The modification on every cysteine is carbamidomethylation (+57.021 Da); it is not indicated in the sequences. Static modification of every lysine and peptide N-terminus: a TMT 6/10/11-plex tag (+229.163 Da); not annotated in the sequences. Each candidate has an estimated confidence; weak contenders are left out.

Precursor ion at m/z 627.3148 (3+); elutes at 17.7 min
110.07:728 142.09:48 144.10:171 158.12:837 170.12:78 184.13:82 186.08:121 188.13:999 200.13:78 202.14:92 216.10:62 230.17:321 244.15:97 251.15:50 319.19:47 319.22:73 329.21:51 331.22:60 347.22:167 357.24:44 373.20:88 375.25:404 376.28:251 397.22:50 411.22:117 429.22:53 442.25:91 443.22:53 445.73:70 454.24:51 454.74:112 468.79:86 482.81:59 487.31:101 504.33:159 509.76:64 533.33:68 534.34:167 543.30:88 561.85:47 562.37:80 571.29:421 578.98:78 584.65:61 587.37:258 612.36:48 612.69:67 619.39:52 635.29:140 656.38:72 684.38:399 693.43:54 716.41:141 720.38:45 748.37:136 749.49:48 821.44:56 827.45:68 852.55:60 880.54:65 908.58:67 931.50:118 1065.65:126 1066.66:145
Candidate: M[Oxidation]EELHSQEM[Oxidation]QK
ID confidence: 0.99
Next best: none in contention
Modified residues: oxidation on M1 and oxidation on M9; Elemental formula: C72[13C]8H132N18[15N]2O27S2; Calculated monoisotopic mass: 1878.9221 Da; Error: +0.2 ppm; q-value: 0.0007; From protein: Splicing factor, proline- and glutamine-rich (Sfpq, Q8VIJ6)
Interpreted peaks:
110.07 728 imm(H)
142.09 48 ?
144.10 171 ?
158.12 837 ?
170.12 78 ?
184.13 82 ?
186.08 121 ?
188.13 999 ?
200.13 78 ?
202.14 92 ?
216.10 62 ?
230.17 321 tag ion
244.15 97 y(2)-NH3^2+
251.15 50 ?
319.19 47 ?
319.22 73 ?
329.21 51 ?
331.22 60 ?
347.22 167 ?
357.24 44 ?
373.20 88 ?
375.25 404 ?
376.28 251 y(1)
397.22 50 ?
411.22 117 ?
429.22 53 ?
442.25 91 b(2)-CH4SO
443.22 53 b(5)^2+
445.73 70 y(5)-H2O^2+
454.24 51 ?
454.74 112 y(5)^2+
468.79 86 ?
482.81 59 ?
487.31 101 y(2)-NH3
504.33 159 y(2)
509.76 64 ?
533.33 68 ?
534.34 167 ?
543.30 88 ?
561.85 47 ?
562.37 80 ?
571.29 421 b(3)-CH4SO
578.98 78 ?
584.65 61 ?
587.37 258 y(3)-CH4SO
612.36 48 ?
612.69 67 ?
619.39 52 ?
635.29 140 b(3)
656.38 72 ?
684.38 399 b(4)-CH4SO
693.43 54 ?
716.41 141 y(4)-CH4SO
720.38 45 a(4)
748.37 136 b(4)
749.49 48 ?
821.44 56 b(5)-CH4SO
827.45 68 ?
852.55 60 ?
880.54 65 ?
908.58 67 ?
931.50 118 y(6)-CH4SO
1065.65 126 ?
1066.66 145 ?

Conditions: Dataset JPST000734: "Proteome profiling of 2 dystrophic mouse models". Sample: Mus musculus. Sample conditions: strain: C57BL/6 background; material: tibialis anterior muscle; health: mixed: healthy and Duchenne muscular dystrophy models; multiplexed genotypes: wild type, mdx, mdx52 (3 mice each); fraction: IEF fraction 59. Peptides were generated by digestion with trypsin. Instrument and fragmentation method: Q Exactive, HCD.